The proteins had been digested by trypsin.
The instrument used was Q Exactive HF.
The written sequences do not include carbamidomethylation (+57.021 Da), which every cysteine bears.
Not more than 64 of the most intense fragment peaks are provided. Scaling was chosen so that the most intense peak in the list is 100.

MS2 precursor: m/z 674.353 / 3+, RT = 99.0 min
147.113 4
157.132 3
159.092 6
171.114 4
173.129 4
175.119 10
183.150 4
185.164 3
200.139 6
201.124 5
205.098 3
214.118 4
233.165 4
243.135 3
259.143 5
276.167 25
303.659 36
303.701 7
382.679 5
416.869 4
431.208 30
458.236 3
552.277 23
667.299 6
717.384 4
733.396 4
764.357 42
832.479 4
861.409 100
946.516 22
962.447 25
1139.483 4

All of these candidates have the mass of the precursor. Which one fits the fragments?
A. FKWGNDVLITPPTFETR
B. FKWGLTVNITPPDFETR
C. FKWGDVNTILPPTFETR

FKWGLTVNITPPDFETR, candidate B. Tally of matched b and y ions: 3 for A, 12 for B and 3 for C.

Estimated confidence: firm, 99%
Matched peaks:
immonium W 159.09
internal GL 171.11
internal TV-CO 173.13
y(1) 175.12
internal TV 201.12
internal VN 214.12
b(2)-NH3 259.14
b(2) 276.17
y(6)++ 382.68
y(7)++ 431.21
internal WGLT 458.24
y(4) 552.28
y(5) 667.30
b(6) 733.40
y(6) 764.36
b(7) 832.48
y(7) 861.41
b(8) 946.52
y(8) 962.45